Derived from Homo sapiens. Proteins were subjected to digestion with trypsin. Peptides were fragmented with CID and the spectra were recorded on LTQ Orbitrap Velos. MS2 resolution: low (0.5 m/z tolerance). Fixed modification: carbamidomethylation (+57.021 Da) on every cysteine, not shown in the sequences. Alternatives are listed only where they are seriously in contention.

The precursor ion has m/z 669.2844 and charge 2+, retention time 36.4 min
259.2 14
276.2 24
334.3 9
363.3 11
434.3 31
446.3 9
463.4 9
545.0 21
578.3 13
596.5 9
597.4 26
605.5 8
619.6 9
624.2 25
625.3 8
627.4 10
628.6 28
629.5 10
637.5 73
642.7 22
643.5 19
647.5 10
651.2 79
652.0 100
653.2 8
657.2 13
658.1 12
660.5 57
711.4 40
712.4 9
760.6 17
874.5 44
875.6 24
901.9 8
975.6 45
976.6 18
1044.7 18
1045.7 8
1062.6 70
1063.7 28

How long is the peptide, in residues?
Residues: 10.

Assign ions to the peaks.
- 434.3: y3 +NMR[+14.0157]
- 597.4: y4 +Y
- 711.4: y5 +N
- 874.5: y6 +Y
- 975.6: y7 +T
- 1062.6: y8 +S
- 276.2: b2 +M[+15.9949]Q
- 363.3: b3 +S
- 627.4: b5 +TY
- 259.2: b2-NH3
- 446.3: b4-H2O
- 660.5: prec-H2O++
- 712.4: y5 M+1
- 875.6: y6 M+1
- 976.6: y7 M+1
- 1063.7: y8 M+1

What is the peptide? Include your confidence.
{"M[+15.9949]QSTYNYNMR[+14.0157]": "99%"}

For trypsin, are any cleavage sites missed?
Zero.

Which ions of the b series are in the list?
b2, b3 and b5.